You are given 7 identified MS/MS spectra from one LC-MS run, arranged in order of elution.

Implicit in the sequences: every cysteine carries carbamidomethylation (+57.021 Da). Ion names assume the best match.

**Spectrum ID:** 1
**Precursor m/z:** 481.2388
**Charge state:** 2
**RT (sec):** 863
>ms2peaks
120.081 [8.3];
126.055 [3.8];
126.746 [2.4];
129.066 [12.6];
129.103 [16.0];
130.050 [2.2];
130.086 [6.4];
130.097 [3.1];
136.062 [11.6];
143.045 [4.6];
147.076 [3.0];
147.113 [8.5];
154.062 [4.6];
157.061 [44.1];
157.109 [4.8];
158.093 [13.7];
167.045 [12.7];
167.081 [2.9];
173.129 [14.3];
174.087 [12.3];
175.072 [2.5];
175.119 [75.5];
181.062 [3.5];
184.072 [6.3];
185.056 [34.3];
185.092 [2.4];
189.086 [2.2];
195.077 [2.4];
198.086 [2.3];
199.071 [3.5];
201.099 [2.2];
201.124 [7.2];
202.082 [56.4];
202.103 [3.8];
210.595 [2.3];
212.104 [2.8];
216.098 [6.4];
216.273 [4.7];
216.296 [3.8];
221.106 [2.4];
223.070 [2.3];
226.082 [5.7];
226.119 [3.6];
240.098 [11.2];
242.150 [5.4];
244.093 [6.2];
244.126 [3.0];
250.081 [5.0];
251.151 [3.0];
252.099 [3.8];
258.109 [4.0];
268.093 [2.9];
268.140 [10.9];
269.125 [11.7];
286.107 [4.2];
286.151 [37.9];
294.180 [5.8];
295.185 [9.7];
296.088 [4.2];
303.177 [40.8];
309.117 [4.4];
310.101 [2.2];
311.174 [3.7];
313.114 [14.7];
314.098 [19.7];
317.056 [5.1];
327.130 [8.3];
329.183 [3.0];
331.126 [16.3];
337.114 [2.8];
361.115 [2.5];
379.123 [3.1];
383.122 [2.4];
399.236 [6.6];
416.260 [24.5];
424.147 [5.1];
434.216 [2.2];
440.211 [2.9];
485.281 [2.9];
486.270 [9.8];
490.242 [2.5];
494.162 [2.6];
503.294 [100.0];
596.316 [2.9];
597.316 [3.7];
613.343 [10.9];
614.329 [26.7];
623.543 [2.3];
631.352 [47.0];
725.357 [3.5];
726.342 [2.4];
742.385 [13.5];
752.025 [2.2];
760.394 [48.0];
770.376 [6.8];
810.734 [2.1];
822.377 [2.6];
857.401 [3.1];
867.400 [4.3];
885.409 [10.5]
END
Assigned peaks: y1-H2O at 157.109, y1-NH3 at 158.093, int SI-CO at 173.129, a2 at 174.087, y1 at 175.119, b2-H2O at 184.072, b2-NH3 at 185.056, int QS-H2O at 198.086, int SI at 201.124, b2 at 202.082, int QS at 216.098, int NE-H2O at 226.082, int EQ-H2O at 240.098, int IQ at 242.150, int NE at 244.093, int EQ at 258.109, y2-NH3 at 286.151, y2 at 303.177, int QSI-H2O at 311.174, b3-H2O at 313.114, b3-NH3 at 314.098, int QSI at 329.183, b3 at 331.126, y3-NH3 at 399.236, y3 at 416.260, y4-H2O at 485.281, y4-NH3 at 486.270, y4 at 503.294, y5-H2O at 613.343, y5-NH3 at 614.329, y5 at 631.352, y6-H2O at 742.385, y6 at 760.394
Top hit: SNEQSIQR 99%
Protein match: Delta-aminolevulinic acid dehydratase (hemB, B4EX90)

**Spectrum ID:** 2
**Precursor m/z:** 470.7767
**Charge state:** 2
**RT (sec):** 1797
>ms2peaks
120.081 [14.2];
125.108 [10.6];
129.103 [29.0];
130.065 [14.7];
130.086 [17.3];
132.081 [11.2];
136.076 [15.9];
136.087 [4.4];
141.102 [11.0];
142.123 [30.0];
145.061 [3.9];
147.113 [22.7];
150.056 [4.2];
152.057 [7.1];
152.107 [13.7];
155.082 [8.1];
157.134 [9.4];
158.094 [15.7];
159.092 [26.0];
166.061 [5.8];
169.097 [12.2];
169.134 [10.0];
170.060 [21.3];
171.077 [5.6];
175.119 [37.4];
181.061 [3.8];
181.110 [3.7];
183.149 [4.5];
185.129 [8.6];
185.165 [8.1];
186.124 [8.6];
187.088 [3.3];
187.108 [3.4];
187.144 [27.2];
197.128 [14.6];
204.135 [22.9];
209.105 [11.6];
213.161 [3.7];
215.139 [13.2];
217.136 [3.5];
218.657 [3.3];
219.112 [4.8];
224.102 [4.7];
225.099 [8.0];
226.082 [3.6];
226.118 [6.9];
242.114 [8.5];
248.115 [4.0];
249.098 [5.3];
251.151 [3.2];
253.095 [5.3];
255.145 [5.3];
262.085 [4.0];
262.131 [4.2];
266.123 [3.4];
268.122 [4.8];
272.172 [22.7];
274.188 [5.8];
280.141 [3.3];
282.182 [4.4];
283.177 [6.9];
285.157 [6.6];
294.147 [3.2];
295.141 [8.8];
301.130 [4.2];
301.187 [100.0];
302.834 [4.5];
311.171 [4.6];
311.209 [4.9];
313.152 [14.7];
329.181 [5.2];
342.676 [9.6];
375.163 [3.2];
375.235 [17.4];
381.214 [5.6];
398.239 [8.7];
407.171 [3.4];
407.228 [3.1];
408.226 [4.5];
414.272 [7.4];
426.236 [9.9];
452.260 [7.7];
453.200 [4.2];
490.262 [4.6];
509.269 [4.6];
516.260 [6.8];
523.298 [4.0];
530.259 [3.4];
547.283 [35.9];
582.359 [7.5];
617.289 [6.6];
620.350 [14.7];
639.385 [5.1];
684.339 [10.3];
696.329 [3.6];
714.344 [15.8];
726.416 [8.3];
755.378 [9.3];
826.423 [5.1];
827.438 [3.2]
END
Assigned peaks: y1-H2O at 129.103, y1-NH3 at 130.086, y1 at 147.113, y2-H2O at 186.124, y2-NH3 at 187.108, a2 at 187.144, b2-H2O at 197.128, y2 at 204.135, b2 at 215.139, int SGP-H2O at 224.102, int GPA at 226.118, int SGP at 242.114, int PAL at 282.182, y3-H2O at 283.177, y3 at 301.187, int SGPA at 313.152, y4 at 414.272, b6-H2O at 509.269, y6 at 582.359, y7 at 639.385, y8 at 726.416
Top hit: LTSGPALPGK 99%
Protein match: DNA topoisomerase 4 subunit B (parE, B4F2J3)

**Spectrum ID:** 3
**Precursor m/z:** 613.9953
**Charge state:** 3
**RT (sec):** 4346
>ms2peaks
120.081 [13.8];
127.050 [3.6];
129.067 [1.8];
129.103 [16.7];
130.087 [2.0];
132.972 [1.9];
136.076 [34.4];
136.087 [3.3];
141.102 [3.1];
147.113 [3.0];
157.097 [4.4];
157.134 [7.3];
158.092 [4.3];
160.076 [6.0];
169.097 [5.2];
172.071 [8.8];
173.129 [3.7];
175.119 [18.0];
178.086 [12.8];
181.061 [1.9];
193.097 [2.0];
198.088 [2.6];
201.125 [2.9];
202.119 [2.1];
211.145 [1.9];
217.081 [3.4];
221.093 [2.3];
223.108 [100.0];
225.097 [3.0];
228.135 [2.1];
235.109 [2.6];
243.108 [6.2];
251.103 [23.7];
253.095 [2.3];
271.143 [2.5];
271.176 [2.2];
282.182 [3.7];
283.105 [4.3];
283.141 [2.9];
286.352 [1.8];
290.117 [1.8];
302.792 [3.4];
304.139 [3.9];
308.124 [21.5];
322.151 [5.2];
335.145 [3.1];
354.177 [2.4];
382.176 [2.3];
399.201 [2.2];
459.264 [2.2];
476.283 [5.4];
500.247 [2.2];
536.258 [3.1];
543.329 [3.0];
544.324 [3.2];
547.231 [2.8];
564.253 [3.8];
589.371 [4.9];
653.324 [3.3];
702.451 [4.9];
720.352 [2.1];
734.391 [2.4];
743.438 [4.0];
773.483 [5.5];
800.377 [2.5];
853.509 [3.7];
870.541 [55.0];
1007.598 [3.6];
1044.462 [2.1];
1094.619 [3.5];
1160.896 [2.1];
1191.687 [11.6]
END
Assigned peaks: int GV-CO at 129.103, imm Y at 136.076, int AP-CO at 141.102, int GV at 157.097, y1-NH3 at 158.092, int AP at 169.097, int GN at 172.071, int LS-CO at 173.129, y1 at 175.119, int YG-CO at 193.097, int LS at 201.125, int YG at 221.093, a2 at 223.108, int SH at 225.097, int GNA at 243.108, b2 at 251.103, int VGN at 271.143, y2-NH3 at 271.176, int PAL at 282.182, int NAP at 283.141, b3-H2O at 290.117, int PSH-H2O at 304.139, b3 at 308.124, int PSH at 322.151, y4 at 476.283, y5 at 589.371, y6 at 702.451, y7 at 773.483, y8-NH3 at 853.509, y8 at 870.541, y9 at 1007.598, y11 at 1191.687
Top hit: SYGVGNAPSHPALLSTLR 99%
Protein match: L-asparaginase 1 (ansA, B4EXT3)

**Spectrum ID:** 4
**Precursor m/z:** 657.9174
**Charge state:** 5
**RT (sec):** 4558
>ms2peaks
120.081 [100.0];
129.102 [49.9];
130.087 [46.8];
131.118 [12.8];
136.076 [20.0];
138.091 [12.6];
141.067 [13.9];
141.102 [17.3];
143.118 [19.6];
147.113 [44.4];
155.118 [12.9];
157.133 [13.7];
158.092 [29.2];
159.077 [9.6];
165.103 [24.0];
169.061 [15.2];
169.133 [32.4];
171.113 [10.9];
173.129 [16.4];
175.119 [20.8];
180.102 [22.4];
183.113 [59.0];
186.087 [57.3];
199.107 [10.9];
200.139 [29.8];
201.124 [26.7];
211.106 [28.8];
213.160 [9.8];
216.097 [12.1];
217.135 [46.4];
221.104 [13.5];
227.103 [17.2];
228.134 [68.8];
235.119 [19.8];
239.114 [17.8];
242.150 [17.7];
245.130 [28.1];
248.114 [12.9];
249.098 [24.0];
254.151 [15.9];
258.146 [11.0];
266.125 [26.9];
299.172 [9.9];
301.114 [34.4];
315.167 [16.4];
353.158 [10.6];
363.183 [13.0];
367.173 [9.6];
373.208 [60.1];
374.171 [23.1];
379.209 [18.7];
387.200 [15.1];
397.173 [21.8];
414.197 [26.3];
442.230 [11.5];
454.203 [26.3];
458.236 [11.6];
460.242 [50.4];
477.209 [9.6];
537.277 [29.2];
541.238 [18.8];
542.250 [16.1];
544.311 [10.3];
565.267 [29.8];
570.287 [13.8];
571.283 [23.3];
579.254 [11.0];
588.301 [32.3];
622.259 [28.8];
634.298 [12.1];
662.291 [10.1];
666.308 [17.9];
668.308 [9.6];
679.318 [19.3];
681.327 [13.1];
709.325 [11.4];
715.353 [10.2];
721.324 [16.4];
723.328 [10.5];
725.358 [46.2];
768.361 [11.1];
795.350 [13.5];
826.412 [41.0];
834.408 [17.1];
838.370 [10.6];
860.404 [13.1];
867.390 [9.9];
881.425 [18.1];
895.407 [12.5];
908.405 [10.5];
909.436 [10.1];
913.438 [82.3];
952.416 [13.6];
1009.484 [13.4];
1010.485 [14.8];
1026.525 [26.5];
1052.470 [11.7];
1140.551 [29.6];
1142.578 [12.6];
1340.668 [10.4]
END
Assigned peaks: imm F at 120.081, y1-H2O at 129.102, y1-NH3 at 130.087, y1 at 147.113, a2 at 200.139, b2-NH3 at 211.106, b2 at 228.134, y2-H2O at 258.146, b3 at 299.172, int NAD at 301.114, int SLN at 315.167, int HQS at 353.158, y6^2 at 363.183, int THQ at 367.173, y3 at 373.208, int PFE at 374.171, int LQH at 379.209, b4-NH3 at 397.173, b4 at 414.197, y4-H2O at 442.230, int STHQ at 454.203, y4 at 460.242, y5-H2O at 570.287, int PTHEN at 579.254, y5 at 588.301, y6 at 725.358, y7 at 826.412, y8 at 913.438, y9-NH3 at 1009.484, y9-NH3 iso1 at 1010.485, y9 at 1026.525, y10 at 1140.551, y12 at 1340.668
Top hit: INADLQHPFEPTHENMASLNLSTHQSPEK 90%
Protein match: Pyrimidine/purine nucleotide 5'-monophosphate nucleosidase (PMI2297, B4F2E5)

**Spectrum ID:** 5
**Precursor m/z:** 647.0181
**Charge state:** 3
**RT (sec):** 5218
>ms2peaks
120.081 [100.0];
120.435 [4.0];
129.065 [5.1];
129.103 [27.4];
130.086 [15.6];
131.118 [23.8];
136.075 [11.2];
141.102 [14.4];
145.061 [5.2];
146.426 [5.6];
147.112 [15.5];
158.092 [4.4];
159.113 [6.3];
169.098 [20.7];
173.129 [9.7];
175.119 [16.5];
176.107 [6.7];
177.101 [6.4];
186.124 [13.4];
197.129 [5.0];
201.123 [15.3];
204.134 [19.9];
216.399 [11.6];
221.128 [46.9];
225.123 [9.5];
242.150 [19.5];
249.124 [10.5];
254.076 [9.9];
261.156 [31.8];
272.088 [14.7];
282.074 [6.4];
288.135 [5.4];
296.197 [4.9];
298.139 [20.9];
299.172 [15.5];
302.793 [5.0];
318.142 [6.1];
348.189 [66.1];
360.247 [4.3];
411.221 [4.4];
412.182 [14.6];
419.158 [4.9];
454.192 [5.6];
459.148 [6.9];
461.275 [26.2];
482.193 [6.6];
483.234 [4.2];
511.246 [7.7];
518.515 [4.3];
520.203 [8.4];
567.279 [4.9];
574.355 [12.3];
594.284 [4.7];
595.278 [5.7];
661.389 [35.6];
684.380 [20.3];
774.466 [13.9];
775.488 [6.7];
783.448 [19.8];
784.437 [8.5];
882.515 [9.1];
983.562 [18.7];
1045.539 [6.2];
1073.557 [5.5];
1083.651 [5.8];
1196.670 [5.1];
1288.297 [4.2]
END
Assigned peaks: imm F at 120.081, y1-NH3 at 158.092, y1 at 175.119, y3-H2O^2 at 186.124, b2-NH3 at 225.123, b2 at 242.150, int PAE at 298.139, b3 at 299.172, int PAEN at 412.182, y6 at 684.380, y7 at 783.448, y8 at 882.515, y9 at 983.562, y11 at 1196.670
Top hit: LQGFPAENVTVVGTHTLR 90%
Protein match: Exopolyphosphatase (ppx, B4EY93)

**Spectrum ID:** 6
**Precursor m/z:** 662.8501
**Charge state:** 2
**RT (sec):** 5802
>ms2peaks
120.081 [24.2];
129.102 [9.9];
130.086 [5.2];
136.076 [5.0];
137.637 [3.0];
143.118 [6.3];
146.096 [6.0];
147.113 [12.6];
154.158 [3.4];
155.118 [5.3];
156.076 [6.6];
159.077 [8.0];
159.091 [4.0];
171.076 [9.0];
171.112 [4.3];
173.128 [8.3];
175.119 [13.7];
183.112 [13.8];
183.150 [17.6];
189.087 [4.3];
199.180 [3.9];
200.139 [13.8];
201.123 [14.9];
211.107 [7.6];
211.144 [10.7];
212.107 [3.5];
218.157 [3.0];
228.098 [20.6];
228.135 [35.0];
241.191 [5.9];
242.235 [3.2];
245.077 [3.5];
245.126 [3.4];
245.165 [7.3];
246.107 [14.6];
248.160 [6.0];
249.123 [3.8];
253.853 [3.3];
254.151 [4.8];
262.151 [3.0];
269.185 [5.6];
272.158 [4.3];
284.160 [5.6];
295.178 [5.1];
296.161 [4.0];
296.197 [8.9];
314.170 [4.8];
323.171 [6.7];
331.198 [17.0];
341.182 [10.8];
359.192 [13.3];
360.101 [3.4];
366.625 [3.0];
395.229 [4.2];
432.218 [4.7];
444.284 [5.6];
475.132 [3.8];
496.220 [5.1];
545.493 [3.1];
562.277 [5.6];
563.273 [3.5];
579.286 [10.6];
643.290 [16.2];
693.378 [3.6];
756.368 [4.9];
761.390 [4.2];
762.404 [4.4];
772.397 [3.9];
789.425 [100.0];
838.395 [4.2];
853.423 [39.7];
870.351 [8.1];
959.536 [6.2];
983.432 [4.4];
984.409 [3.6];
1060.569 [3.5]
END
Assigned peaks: imm F at 120.081, a2 at 173.128, y1 at 175.119, b2-H2O at 183.112, b2 at 201.123, int STG-H2O at 228.098, y2-NH3 at 245.126, int STG at 246.107, int TGL-H2O at 254.151, y2 at 262.151, int TGL at 272.158, b3-H2O at 284.160, a4 at 331.198, b4-H2O at 341.182, b4 at 359.192, y4-CH4SO at 432.218, y4 at 496.220, y5-CH4SO at 579.286, y5 at 643.290, y6 at 756.368, y7-CH4SO at 789.425, y7 at 853.423, y9-CH4SO at 959.536
Top hit: ISTGLPIFSM[Oxidation]SR 99%
Protein match: Pyruvate kinase (pykA, B4EVU2)

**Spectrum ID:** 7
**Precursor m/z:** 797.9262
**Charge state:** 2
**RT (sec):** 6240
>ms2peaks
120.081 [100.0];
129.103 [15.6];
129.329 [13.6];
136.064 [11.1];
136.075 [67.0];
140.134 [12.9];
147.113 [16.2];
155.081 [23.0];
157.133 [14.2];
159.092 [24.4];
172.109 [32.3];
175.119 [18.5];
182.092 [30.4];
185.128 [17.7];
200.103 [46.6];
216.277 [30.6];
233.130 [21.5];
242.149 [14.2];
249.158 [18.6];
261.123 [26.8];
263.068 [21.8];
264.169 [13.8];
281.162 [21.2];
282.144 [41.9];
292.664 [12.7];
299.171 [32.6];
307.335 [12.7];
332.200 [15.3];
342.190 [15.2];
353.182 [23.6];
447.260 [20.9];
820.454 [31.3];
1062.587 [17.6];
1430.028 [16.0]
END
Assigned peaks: y1-H2O at 129.103, imm Y at 136.075, y1 at 147.113, a2 at 172.109, b2-H2O at 182.092, b2 at 200.103, int PY-CO at 233.130, int IQ at 242.149, int PY at 261.123, b3-H2O at 281.162, b3-NH3 at 282.144, b3 at 299.171, b4-NH3 at 353.182, y4 at 447.260, y7 at 820.454, y9 at 1062.587
Top hit: QAVAYLEPYIQATK 90%
Protein match: Methionine synthase (metH, B4EYS2)

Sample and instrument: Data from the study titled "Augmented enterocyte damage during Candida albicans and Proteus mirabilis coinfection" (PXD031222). Species listed for the study: Candida albicans and Proteus mirabilis HI4320. Experimental condition: strain: HI4320; medium: KBM cell culture medium; treatment: none (unconditioned medium); time: 5 h. Protease for the digest: trypsin. Data acquired on Q Exactive HF.